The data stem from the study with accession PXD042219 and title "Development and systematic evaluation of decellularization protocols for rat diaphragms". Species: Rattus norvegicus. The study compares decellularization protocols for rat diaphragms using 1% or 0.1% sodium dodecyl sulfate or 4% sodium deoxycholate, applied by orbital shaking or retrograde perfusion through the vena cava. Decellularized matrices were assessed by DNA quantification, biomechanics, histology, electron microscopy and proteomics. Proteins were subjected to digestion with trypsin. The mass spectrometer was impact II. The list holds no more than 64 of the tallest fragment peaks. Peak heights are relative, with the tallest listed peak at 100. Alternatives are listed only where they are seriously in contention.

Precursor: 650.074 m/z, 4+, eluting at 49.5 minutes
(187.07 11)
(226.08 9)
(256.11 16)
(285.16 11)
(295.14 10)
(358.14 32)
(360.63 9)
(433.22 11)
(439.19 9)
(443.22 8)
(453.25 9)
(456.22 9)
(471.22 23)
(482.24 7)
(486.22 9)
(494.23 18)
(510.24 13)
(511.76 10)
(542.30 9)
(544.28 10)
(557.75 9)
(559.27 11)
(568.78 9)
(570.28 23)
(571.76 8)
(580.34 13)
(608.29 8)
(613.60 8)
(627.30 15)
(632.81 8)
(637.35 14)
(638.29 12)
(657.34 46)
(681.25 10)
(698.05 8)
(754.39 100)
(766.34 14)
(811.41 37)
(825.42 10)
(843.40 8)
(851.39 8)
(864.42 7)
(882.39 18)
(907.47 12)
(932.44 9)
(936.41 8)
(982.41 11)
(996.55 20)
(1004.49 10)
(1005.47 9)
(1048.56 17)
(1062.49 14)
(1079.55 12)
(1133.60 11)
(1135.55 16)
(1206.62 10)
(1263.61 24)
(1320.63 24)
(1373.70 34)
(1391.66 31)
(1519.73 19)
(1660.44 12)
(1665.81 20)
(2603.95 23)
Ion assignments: y6 (544.28), y7 (657.34), y8 (754.39), y9 (811.41), y11²⁺ (511.76), y14 (1263.61), y15 (1320.63), y16 (1391.66), y18 (1519.73), b4 (358.14), b5 (471.22), b6 (570.28), b7 (627.30), b9 (825.42), b13 (1135.55), b14 (1206.62), y11-H2O (1004.49), y11-NH3 (1005.47), y12-NH3 (1062.49), b10-H2O (864.42), a5 (443.22), a6 (542.30), internal PVGAAG (453.25)
Likeliest peptide: GENGIVGPTGPVGAAGPSGPNGPP(ox)GPAGSR
Chance of being right: 90%
Next best: none close
Elemental formula: C109H173N35O39 | Calculated monoisotopic mass: 2596.2630 Da | Intensity explained: 50% | Bonds covered: 15 of 29 | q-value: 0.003 | Protein match: Collagen alpha-2(I) chain (Col1a2, P02466) | Position in protein: 754-783